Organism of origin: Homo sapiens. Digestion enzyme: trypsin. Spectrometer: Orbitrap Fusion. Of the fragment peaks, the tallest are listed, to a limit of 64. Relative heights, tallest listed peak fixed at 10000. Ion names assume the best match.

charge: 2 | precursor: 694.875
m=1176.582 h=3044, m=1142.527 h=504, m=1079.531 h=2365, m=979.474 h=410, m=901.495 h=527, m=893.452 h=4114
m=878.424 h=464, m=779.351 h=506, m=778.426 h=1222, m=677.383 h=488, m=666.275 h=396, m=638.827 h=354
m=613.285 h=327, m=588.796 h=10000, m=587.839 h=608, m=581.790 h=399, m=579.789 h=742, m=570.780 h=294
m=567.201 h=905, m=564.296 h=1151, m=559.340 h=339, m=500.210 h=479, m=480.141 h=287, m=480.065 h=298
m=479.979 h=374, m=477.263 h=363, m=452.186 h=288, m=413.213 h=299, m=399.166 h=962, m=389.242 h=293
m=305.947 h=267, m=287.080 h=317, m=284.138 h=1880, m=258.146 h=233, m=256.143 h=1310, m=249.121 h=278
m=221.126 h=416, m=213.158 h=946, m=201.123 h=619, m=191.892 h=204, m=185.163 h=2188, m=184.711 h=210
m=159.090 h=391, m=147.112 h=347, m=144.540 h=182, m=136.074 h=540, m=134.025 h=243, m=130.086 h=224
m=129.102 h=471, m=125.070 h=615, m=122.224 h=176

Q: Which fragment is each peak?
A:
129.102: y1-H2O
130.086: y1-NH3
147.112: y1
159.090: imm W
185.163: a2
201.123: internal LS
213.158: b2
256.143: internal PW-CO
258.146: y2-NH3
284.138: internal PW
399.166: internal PWD
477.263: y4
500.210: internal PWDT
564.296: y5
579.789: y10-H2O²⁺
588.796: y10²⁺
677.383: y6
778.426: y7
893.452: y8
1079.531: y9
1176.582: y10

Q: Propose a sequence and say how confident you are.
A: IVPWDTLSTTQK
Estimated confidence: confident
Other contenders: -

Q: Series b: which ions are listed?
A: b2.